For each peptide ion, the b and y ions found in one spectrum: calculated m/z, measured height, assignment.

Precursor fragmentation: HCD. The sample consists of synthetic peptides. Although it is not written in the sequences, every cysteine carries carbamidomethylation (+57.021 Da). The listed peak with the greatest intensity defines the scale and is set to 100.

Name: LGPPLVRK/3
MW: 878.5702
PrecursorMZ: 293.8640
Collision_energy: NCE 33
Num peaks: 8
147.113 13 y1
171.113 4 b2
303.214 4 y2
306.713 9 y5++
355.240 3 y6++
402.282 14 y3
515.366 22 y4
612.419 100 y5

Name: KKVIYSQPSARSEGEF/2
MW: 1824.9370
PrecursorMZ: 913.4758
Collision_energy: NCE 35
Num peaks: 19
166.086 2 y1
257.197 39 b2
356.266 45 b3
469.350 31 b4
632.413 17 b5
719.445 8 b6
724.326 5 y6
737.904 4 b13++
795.363 5 y7
830.936 5 b15++
847.504 13 b7
849.428 9 y15++
882.395 5 y8
979.448 100 y9
1107.506 17 y10
1194.539 71 y11
1357.602 59 y12
1470.686 24 y13
1569.754 6 y14

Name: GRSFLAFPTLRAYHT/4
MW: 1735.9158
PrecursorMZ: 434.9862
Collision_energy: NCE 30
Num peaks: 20
120.066 4 y1
214.130 2 b2
257.124 8 y2
301.162 8 b3
316.679 1 b6++
320.175 11 y8+++
380.709 1 y6++
431.233 8 y7++
448.230 42 b4
479.759 100 y8++
553.293 15 y9++
561.314 30 b5
588.812 6 y10++
632.352 64 b6
647.326 2 y5
760.410 6 y6
779.420 4 b7
840.454 1 y14++
861.458 11 y7
958.510 14 y8

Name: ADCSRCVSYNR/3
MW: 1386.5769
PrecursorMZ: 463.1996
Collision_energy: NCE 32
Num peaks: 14
175.119 9 y1
187.071 12 b2
289.162 6 y2
347.102 1 b3
452.225 12 y3
477.732 5 y7++
521.248 34 y8++
539.257 34 y4
590.235 2 b5
601.264 100 y9++
638.326 6 y5
658.777 64 y10++
750.266 5 b6
798.356 5 y6

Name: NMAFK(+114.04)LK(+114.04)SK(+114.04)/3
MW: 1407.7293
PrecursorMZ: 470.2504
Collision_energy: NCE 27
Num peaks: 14
246.091 66 b2
261.156 49 y1
317.128 35 b3
348.188 100 y2
352.208 8 y4++
473.277 30 y5++
531.282 6 b7++
546.812 39 y6++
582.330 63 y7++
590.326 59 y3
647.850 39 y8++
703.410 48 y4
819.418 6 b6
945.548 14 y5